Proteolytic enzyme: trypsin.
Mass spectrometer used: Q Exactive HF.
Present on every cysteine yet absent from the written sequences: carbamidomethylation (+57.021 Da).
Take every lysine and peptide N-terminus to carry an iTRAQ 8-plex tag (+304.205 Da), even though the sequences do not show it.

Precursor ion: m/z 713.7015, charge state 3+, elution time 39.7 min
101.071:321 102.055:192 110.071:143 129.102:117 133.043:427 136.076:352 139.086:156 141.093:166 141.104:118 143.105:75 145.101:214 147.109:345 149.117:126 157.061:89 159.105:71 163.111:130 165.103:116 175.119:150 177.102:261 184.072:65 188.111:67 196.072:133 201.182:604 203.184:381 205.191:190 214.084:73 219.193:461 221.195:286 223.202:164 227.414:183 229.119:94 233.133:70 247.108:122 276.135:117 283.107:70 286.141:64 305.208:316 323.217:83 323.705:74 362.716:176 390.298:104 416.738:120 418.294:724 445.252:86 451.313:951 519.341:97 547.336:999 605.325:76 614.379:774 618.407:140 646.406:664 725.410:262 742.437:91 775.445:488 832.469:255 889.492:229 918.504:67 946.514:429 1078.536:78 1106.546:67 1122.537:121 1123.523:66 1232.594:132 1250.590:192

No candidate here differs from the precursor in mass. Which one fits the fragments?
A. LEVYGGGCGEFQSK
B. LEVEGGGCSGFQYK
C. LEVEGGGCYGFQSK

B

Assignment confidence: secure
Peak annotations: 101.071 imm(Q), 102.055 imm(E), 133.043 imm(C(cam)), 136.076 imm(Y), 229.119 internal-EV, 276.135 internal-FQ, 286.141 internal-VEG, 390.298 a1, 418.294 b1, 445.252 y4^2, 451.313 y1, 519.341 a2, 547.336 b2, 614.379 y2, 618.407 a3, 646.406 b3, 725.410 y3-NH3, 742.437 y3, 775.445 b4, 832.469 b5, 889.492 b6, 946.514 b7, 1106.546 b8, 1232.594 b10-H2O, 1250.590 b10